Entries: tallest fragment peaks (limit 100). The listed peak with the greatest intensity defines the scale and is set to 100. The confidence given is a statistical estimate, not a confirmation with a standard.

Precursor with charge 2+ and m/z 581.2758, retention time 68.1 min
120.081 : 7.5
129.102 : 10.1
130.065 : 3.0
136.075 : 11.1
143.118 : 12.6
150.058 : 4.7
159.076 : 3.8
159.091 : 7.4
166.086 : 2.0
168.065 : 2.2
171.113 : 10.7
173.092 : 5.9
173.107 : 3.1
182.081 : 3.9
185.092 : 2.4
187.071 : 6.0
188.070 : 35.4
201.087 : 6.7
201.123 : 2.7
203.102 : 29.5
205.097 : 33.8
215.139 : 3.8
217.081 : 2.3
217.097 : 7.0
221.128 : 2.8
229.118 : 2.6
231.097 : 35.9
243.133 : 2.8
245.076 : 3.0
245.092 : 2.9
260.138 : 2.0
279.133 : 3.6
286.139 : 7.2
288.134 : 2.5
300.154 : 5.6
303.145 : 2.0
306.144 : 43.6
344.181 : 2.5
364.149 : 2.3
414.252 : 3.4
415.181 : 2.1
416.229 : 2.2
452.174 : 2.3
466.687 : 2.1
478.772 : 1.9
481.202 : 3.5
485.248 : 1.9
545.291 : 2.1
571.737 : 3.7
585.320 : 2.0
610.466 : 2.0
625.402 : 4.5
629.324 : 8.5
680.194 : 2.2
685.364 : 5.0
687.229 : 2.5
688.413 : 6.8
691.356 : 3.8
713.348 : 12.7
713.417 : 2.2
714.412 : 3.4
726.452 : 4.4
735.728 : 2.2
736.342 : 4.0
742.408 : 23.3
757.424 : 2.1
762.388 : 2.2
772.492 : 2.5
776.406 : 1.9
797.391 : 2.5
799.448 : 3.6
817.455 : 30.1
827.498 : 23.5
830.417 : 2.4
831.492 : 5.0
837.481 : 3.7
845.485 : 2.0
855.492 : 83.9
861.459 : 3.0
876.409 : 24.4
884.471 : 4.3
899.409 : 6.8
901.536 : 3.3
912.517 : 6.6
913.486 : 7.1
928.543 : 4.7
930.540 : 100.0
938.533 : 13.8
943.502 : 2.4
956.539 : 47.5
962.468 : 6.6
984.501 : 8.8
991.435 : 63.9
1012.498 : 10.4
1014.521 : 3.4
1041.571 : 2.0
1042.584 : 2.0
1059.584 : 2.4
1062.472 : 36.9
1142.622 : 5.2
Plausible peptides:
* VADYMRYLM 99%
Modified residues: none; Chemical formula: C52H80N12O14S2; Error: +1.0 ppm; Cleavages seen: 7 of 8; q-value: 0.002; From protein: Large ribosomal subunit protein uL18 (RPL5, P46777); Position in protein: 204-212; Organism: Homo sapiens; Neutral mass: 1160.537 Da; Residues the ladder does not order: M5-R6
Assigned peaks:
Y immonium 136.08
a2 143.12
y1 150.06
b2 171.11
b3 286.14
y5 713.35
b6 736.34
y6 876.41
b7 899.41
a8 984.50
y7 991.44
b8 1012.50
y8 1062.47
Another precursor seems to contribute: TEIERLITW (2+, m/z 580.82): y1 205.10, b2 231.10, y2 306.14, b3 344.18, b5 629.32, y5 688.41, b6 742.41, y6 817.46, b7 855.49, y7 930.54, b8 956.54, y8 1059.58

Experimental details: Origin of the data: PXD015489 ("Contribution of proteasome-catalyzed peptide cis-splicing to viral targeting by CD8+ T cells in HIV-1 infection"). The sample was obtained from Homo sapiens. The sample: strain: C8166; material: T cell line cells; treatment: uninfected; extract: HLA class I-bound peptides (W6/32 immunoprecipitation). Which protease was used? None; the peptides were measured undigested. Acquisition instrument: Orbitrap Fusion Lumos.